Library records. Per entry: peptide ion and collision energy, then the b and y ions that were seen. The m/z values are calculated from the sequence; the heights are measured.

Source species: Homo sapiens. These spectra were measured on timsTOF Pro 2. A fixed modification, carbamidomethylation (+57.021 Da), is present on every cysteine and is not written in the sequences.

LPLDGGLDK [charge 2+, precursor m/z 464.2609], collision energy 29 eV
432.245: 78 y4
489.267: 100 y5
553.298: 52 b6
604.294: 65 y6
717.378: 51 y7
814.430: 63 y8

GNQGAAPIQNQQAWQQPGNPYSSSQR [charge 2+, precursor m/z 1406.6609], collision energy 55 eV
477.242: 99 y4
499.226: 32 b6
564.274: 59 y5
824.390: 66 y7
995.454: 11 y9
1092.507: 100 y10
1220.565: 48 y11
1534.703: 26 y13

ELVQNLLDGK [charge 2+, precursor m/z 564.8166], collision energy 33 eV
204.134: 24 y2
319.161: 58 y3
432.245: 82 y4
545.329: 70 y5
659.372: 100 y6
787.431: 43 y7
886.499: 69 y8

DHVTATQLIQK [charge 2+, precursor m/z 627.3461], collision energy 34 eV
253.093: 61 b2
275.171: 56 y2
352.162: 73 b3
388.255: 73 y3
453.209: 27 b4
625.294: 81 b6
629.398: 34 y5
730.446: 37 y6
753.353: 61 b7
801.483: 52 y7
866.437: 100 b8
902.531: 76 y8
979.521: 34 b9
1001.599: 40 y9

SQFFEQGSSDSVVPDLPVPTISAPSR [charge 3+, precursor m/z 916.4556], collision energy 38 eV
216.098: 21 b2
359.204: 20 y3
363.166: 49 b3
414.732: 58 y8^2+
430.241: 23 y4
510.235: 24 b4
512.793: 60 y10^2+
517.273: 48 y5
569.335: 38 y11^2+
630.357: 31 y6
639.277: 47 b5
675.375: 92 y13^2+
724.909: 40 y14^2+
731.405: 3 y7
767.336: 34 b6
824.357: 38 b7
828.457: 100 y8
911.389: 23 b8
927.526: 63 y9
991.015: 25 y20^2+
998.421: 23 b9
1024.579: 63 y10
1113.448: 5 b10
1119.566: 29 y22^2+
1137.663: 13 y11
1200.480: 15 b11
1252.690: 23 y12
1299.549: 19 b12
1349.742: 22 y13
1398.617: 30 b13
1448.811: 9 y14

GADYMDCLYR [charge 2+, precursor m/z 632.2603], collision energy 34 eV
338.182: 43 y2
407.156: 56 b4
451.266: 46 y3
611.297: 74 y4
726.324: 91 y5
857.364: 100 y6
1020.428: 41 y7
1135.455: 44 y8